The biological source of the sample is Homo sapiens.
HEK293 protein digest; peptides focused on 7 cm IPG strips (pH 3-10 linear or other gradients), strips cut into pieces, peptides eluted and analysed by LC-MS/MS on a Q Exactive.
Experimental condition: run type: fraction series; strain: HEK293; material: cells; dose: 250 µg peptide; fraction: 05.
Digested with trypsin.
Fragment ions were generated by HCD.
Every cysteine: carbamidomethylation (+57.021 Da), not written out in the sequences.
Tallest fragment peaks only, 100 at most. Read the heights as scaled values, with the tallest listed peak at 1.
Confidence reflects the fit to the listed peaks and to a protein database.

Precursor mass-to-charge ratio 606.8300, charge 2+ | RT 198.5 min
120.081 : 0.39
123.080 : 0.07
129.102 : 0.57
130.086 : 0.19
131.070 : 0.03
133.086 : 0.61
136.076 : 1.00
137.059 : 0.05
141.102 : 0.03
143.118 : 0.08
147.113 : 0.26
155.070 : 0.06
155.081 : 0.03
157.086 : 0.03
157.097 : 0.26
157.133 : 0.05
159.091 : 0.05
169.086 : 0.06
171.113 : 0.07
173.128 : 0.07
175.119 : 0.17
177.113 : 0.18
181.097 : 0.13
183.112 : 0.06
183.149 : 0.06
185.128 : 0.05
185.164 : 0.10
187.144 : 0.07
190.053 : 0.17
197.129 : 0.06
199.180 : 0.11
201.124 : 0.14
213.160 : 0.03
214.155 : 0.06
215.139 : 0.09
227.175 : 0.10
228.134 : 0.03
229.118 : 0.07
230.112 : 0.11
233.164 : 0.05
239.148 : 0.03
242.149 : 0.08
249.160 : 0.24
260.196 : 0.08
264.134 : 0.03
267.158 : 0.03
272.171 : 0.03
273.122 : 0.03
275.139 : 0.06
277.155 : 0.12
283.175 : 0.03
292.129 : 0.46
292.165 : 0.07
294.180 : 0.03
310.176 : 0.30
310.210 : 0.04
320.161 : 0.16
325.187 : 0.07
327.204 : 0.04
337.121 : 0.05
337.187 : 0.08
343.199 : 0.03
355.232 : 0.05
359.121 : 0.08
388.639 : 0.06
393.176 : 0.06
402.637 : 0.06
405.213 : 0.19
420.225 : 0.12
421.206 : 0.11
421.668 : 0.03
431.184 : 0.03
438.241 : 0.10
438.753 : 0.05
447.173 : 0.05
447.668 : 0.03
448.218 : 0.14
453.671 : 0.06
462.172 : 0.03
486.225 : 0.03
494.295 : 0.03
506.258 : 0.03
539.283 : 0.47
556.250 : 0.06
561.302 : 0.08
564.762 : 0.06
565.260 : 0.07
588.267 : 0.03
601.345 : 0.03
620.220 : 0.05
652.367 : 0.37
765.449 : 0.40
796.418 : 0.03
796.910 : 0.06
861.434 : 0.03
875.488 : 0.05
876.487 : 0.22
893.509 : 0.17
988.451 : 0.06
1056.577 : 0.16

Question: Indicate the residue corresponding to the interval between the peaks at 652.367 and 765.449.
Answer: The gap equals 113.082 and corresponds to leucine or isoleucine (L/I), which has a residue mass of 113.084.

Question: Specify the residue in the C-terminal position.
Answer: The residue is lysine (K).

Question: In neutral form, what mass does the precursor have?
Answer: The expression (m/z − 1.00728) × 2 evaluates to 1211.645 Da.

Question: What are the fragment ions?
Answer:
y1 +K: 147.113
y2 +Y: 310.176
y4 +TQ: 539.283
y5 +L: 652.367
y6 +L: 765.449
y7 +Q: 893.509
y8 +Y: 1056.577
b1 +[Carbamyl]-L: 157.097
b2 +Y: 320.161
b3 +Q: 448.218
b4 +L: 561.302
y1-NH3: 130.086
y3-NH3: 421.206
y7-NH3: 876.487
a1: 129.102
a2: 292.165
a3: 420.225
LT-CO internal: 187.144
LT-H2O internal: 197.129
LL-CO internal: 199.180
QL-CO internal: 214.155
LT internal: 215.139
LL internal: 227.175
TQ internal: 230.112
QL internal: 242.149
YQ-CO internal: 264.134
YQ internal: 292.129
LTQ-H2O internal: 325.187
LTQ internal: 343.199
QLL internal: 355.232
TQY internal: 393.176
YQL internal: 405.213
LTQY internal: 506.258
imm. Y: 136.076

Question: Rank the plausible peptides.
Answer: {"[Carbamyl]-LYQLLTQYK": "confident"}

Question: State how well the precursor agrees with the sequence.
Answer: -7.9 ppm, based on a calculated m/z of 606.8348.

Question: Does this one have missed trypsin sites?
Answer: The peptide contains none.

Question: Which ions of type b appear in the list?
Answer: b1, b2, b3 and b4.